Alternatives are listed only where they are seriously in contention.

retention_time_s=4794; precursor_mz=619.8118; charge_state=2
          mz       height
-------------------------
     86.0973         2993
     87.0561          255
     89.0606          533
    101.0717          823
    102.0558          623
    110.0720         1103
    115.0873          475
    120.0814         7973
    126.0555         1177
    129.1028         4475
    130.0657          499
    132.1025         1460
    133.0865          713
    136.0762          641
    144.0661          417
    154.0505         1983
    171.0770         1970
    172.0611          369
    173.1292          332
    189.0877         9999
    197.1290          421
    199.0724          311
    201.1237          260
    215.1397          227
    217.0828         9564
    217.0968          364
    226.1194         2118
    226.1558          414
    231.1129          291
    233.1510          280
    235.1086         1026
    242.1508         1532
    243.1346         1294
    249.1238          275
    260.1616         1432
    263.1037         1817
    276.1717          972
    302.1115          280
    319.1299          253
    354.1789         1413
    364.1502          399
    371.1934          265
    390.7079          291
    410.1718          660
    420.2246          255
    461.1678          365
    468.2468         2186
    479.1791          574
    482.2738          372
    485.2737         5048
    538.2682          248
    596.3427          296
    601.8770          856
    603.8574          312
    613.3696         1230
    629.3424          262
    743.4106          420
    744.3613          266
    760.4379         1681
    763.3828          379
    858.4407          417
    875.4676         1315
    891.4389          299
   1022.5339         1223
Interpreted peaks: 132.10 -> y1 +L; 260.16 -> y2 +Q; 485.27 -> y4 +PQ; 613.37 -> y5 +K; 760.44 -> y6 +F; 875.47 -> y7 +D; 1022.53 -> y8 +F; 217.08 -> b2 +SE; 364.15 -> b3 +F; 479.18 -> b4 +D; 242.15 -> y2-H2O; 243.13 -> y2-NH3; 371.19 -> y3-NH3; 468.25 -> y4-NH3; 596.34 -> y5-NH3; 743.41 -> y6-NH3; 858.44 -> y7-NH3; 199.07 -> b2-H2O; 461.17 -> b4-H2O; 189.09 -> a2; 226.12 -> internal PQ; 226.16 -> internal KP; 235.11 -> internal FD-CO; 263.10 -> internal FD; 276.17 -> internal FK; 354.18 -> internal PQQ; 410.17 -> internal FDF; 482.27 -> internal KPQQ; 538.27 -> internal FDFK; 86.10 -> immonium L/I; 101.07 -> immonium Q; 102.06 -> immonium E; 120.08 -> immonium F
Candidates, best first:
1) SEFDFKPQQL (99%)
Modified residues: none
Formula: C57H83N13O18
Calculated mass: 1237.5979 Da
Matched intensity: 75%
Bond coverage: 7 of 9
From protein: Ubiquitin conjugation factor E4 A (UBE4A, Q14139)
Location: 902-911

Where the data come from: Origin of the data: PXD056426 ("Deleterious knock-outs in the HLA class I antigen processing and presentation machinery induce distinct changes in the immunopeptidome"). The sample was sourced from Homo sapiens. Recorded for this sample: strain: HAP1; material: cultured cells; extract: HLA class I immunopeptides (W6/32 immunoprecipitation). There was no protease digestion in this experiment. For these measurements the instrument was Q Exactive HF and fragmentation was done by HCD.